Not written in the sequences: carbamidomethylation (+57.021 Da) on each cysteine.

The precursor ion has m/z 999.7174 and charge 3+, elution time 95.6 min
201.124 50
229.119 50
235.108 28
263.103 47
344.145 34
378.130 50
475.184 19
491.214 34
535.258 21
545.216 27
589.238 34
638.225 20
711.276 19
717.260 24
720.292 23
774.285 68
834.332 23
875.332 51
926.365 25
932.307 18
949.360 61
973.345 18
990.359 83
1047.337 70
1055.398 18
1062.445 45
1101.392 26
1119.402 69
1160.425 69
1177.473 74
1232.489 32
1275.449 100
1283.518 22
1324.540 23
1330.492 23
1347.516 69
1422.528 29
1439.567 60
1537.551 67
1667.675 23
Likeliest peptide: R[Label:13C(6)]NEES[Phospho]DDDLDFDIDLEDTGGDHQM[Oxidation]N 0.99
Mods: a heavy SILAC label on R1, phosphorylation on S5 and oxidation on M24; Molecular formula: C109[13C]6H172N33O57PS; Calculated monoisotopic mass: 2996.1234 Da; Precursor error: +2.3 ppm; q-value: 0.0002; Source protein: Isoform 2 of Uncharacterized protein C9orf85 (C9orf85, Q96MD7-1); Species: Homo sapiens; Stretches of unproven order: R1-E4, S5-D7, G20-D21, H22-N25
Peak assignments: 1275.449 -> b10, 990.359 -> y9, 1177.473 -> b10-H3PO4, 1047.337 -> b8, 1160.425 -> b9, 1347.516 -> y12, 1119.402 -> y10, 774.285 -> y7, 1537.551 -> b12, 949.360 -> b8-H3PO4, 1439.567 -> b12-H3PO4, 875.332 -> y8, 229.119 -> internal DL, 201.124 -> internal DL-CO, 378.130 -> internal DFD, 263.103 -> internal DF, 1062.445 -> b9-H3PO4, 589.238 -> b10-H3PO4^2, 491.214 -> internal DLDF, 344.145 -> internal DDL, 1232.489 -> y11, 1422.528 -> b11, 235.108 -> internal DF-CO, 545.216 -> y4, 1101.392 -> y10-H2O, 926.365 -> y9-CH4SO, 717.260 -> y6, 1330.492 -> y12-NH3, 1324.540 -> b11-H3PO4, 1667.675 -> b14-H3PO4, 720.292 -> b12-H3PO4^2, 834.332 -> b7-H3PO4, 1283.518 -> y12-CH4SO, 535.258 -> b4, 638.225 -> b10^2, 475.184 -> b8-H3PO4^2, 973.345 -> y9-NH3, 1055.398 -> y10-CH4SO, 932.307 -> b7

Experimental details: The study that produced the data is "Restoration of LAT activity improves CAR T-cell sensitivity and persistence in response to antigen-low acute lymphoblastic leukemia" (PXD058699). The origin of the sample is Homo sapiens. The sample: strain: Jurkat (CD22BBz CAR clone) co-incubated with NALM6; material: cells; time: 15 min co-incubation; extract: phosphopeptides (TiO2 and Fe-NTA enrichment); fraction: high pH fraction 6. Protease used: trypsin. Instrument: Q Exactive HF-X; fragmentation: HCD.